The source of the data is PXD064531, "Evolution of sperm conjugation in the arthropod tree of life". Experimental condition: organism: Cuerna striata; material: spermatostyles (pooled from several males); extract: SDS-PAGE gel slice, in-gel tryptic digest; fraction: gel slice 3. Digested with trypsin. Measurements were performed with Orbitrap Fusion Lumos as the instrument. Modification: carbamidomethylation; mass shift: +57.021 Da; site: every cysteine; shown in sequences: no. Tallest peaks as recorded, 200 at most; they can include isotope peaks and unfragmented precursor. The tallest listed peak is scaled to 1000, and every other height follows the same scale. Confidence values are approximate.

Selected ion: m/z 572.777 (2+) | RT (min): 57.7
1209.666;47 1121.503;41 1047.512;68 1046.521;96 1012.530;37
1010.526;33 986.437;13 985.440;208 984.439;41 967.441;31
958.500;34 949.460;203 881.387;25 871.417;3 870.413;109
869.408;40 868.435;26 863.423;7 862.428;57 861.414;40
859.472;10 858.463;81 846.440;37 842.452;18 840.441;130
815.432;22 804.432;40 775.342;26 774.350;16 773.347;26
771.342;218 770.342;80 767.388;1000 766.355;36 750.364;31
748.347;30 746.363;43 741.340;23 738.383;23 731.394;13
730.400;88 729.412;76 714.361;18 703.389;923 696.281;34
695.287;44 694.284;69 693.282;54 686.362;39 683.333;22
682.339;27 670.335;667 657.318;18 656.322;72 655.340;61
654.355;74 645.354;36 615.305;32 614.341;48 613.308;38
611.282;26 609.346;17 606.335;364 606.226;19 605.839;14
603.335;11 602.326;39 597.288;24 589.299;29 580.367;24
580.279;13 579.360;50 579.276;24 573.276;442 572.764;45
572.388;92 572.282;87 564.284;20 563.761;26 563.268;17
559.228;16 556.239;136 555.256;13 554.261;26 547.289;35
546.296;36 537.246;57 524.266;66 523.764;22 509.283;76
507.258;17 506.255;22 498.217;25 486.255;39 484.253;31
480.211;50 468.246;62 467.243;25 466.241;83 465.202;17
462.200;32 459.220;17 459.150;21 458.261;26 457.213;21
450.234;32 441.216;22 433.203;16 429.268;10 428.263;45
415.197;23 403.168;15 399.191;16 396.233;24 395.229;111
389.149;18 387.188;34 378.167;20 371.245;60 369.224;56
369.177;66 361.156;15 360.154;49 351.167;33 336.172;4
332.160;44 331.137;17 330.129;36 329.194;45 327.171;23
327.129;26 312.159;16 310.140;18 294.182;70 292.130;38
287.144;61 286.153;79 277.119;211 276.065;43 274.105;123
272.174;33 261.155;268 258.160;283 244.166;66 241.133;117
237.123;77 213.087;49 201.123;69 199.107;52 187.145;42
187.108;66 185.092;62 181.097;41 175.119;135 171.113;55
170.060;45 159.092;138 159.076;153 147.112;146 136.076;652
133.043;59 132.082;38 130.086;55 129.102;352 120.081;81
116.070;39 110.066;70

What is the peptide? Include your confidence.
[Acetyl]-AYTPPPM[Oxidation]PGR [99%]

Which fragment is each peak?
136.076: Imm-Y, 175.119: y(1), 277.119: b(2), 287.144: y(5)²⁺, 329.194: y(3), 360.154: b(3)-H2O, 361.156: b(3)-H2O 13C, 378.167: b(3), 457.213: b(4)-H2O, 509.283: y(5)-CH4SO, 554.261: b(5)-H2O, 606.335: y(6)-CH4SO, 670.335: y(6), 703.389: y(7)-CH4SO, 750.364: y(7)-NH3, 767.388: y(7), 804.432: y(8)-CH4SO, 868.435: y(8)

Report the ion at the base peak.
mz=767.388; ion=y(7); description=the last 7 residues (PPPMPGR), charge 1+